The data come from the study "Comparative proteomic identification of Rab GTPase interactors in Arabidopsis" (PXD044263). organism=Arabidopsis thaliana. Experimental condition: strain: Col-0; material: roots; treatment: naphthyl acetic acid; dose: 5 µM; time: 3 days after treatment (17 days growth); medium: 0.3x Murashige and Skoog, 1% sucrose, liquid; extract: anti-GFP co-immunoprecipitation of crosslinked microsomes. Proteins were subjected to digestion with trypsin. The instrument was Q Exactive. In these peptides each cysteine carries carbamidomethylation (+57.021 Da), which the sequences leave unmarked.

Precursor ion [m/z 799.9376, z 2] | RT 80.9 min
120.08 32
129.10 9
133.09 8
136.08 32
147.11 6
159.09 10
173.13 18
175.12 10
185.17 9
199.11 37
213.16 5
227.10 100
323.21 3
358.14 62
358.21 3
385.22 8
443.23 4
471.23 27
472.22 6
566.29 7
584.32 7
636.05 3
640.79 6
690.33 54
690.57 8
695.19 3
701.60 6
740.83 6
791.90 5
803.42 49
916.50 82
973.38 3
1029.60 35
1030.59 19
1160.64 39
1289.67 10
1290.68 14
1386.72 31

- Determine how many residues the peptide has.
  Peptide length = 13 residues.

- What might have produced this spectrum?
  VLPEMILICQNLR
Estimated probability: 0.90

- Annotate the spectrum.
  {"175.12": "y1+", "185.17": "a2+", "199.11": "int PE-CO", "213.16": "b2+", "227.10": "int PE", "358.14": "int PEM", "358.21": "int MIL", "385.22": "y3-NH3+", "471.23": "int LPEM", "690.33": "y5+", "803.42": "y6+", "916.50": "y7+", "1029.60": "y8+", "1160.64": "y9+", "1289.67": "y10+", "1290.68": "y10+ 13C", "1386.72": "y11+"}

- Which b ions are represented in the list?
  b2.